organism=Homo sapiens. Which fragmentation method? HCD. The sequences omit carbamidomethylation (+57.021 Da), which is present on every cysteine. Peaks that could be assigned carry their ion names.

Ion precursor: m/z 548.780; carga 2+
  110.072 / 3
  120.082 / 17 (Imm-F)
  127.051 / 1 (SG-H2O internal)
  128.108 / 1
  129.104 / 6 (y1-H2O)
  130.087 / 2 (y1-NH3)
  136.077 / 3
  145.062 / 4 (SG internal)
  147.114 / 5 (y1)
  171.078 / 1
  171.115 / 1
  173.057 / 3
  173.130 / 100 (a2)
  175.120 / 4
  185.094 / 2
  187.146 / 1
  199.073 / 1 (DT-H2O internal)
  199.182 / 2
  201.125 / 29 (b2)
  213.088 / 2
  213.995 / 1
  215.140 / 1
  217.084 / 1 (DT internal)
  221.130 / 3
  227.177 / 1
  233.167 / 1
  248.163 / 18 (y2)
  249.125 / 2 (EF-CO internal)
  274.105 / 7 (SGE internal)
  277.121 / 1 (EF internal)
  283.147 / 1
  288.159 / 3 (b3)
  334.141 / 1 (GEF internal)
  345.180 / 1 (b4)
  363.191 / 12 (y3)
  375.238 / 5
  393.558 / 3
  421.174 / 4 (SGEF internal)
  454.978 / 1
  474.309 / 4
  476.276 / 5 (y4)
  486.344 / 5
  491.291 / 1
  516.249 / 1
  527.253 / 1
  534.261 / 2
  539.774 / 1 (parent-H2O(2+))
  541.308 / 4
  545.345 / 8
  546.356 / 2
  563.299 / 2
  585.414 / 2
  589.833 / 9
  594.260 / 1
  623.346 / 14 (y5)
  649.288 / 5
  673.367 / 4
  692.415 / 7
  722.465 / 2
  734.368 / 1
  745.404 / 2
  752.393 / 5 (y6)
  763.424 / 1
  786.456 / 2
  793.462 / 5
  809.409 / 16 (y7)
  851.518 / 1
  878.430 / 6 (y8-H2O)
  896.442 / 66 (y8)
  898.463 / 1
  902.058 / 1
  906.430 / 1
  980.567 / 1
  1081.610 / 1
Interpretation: SLSGEFLDTK
Certainty: 0.90
Runners-up: nothing close
PTMs: none
Molecular formula: C48H77N11O18
Calculated monoisotopic mass: 1095.5448 Da
Backbone bonds with an ion: 8 of 9
Protein's organism: Homo sapiens
Neutral mass: 1095.545 Da
Residues whose order the peaks leave open: S1-L2